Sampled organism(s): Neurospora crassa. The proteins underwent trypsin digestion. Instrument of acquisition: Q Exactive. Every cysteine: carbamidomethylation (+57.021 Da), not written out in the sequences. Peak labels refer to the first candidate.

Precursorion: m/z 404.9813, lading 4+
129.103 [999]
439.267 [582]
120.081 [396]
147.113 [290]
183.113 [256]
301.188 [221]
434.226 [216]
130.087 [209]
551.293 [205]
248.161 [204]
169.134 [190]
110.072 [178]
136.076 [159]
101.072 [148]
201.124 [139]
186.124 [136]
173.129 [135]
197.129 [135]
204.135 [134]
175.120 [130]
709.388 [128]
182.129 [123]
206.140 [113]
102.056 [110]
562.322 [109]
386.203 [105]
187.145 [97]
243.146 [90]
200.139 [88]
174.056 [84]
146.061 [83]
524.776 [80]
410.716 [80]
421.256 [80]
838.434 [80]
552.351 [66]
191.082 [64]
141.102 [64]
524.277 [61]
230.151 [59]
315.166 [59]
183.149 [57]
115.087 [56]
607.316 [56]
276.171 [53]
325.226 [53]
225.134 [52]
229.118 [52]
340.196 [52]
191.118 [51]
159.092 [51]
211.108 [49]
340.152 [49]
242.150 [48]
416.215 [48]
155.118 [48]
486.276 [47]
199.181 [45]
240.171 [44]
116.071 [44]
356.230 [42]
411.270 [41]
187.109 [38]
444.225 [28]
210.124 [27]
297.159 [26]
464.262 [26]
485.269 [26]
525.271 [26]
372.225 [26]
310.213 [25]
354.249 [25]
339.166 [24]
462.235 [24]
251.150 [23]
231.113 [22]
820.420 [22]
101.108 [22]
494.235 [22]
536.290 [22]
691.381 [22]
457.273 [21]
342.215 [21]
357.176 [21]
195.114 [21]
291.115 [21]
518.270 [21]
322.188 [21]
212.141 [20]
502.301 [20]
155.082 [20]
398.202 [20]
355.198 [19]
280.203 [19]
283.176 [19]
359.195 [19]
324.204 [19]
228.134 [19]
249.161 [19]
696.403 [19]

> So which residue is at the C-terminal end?
It is lysine (K).

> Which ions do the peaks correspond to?
147.113 y1, 248.161 y2, 434.226 y4, 562.322 y5, 709.388 y6, 355.198 y6^2, 838.434 y7, 243.146 b3, 340.196 b4, 439.267 b5, 552.351 b6, 129.103 y1-H2O, 130.087 y1-NH3, 230.151 y2-H2O, 116.071 y2-NH3^2, 359.195 y3-H2O, 416.215 y4-H2O, 691.381 y6-H2O, 820.420 y7-H2O, 410.716 y7-H2O^2, 524.277 y9-H2O^2, 225.134 b3-H2O, 322.188 b4-H2O, 421.256 b5-H2O, 411.270 a5, 283.176 int. GKP, 310.213 int. PVI, 315.166 int. KGE, 325.226 int. KPV, 339.166 int. QVE-H2O, 357.176 int. QVE, 462.235 int. EFKG, 101.072 imm(Q), 101.108 imm(K), 102.056 imm(E), 120.081 imm(F)

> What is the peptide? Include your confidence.
GGKPVIQVEFKGETK
Estimated probability: 99%
Also possible: none